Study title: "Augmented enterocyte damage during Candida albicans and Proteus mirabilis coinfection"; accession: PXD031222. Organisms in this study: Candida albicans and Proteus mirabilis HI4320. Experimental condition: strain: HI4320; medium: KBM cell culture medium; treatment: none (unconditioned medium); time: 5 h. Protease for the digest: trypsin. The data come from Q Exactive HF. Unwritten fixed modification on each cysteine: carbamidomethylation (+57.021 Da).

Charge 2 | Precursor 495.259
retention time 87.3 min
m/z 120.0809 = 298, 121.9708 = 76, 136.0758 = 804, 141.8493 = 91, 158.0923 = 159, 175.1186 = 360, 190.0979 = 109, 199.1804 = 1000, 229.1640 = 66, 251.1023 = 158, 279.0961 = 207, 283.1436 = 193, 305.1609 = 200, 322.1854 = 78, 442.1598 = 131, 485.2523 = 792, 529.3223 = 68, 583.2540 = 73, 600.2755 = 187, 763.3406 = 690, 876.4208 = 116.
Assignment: LIYDYFR (almost certain)
Molecular formula: C49H68N10O12
Calculated mass: 988.5018 Da
Explained intensity: 90%
Bond coverage: 6 of 6
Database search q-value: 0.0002
Source protein: Glutamate synthase [NADPH] large chain (gltB, B4EXM7)
Precursor neutral mass: 988.503 Da
Order taken from the database: none
Peak labels:
175.1186  y(1)
322.1854  y(2)
485.2523  y(3)
600.2755  y(4)
763.3406  y(5)
876.4208  y(6)
158.0923  y(1)-NH3
305.1609  y(2)-NH3
583.2540  y(4)-NH3
199.1804  a(2)
251.1023  internal YD-CO
279.0961  internal YD
442.1598  internal YDY
120.0809  Imm-F
136.0758  Imm-Y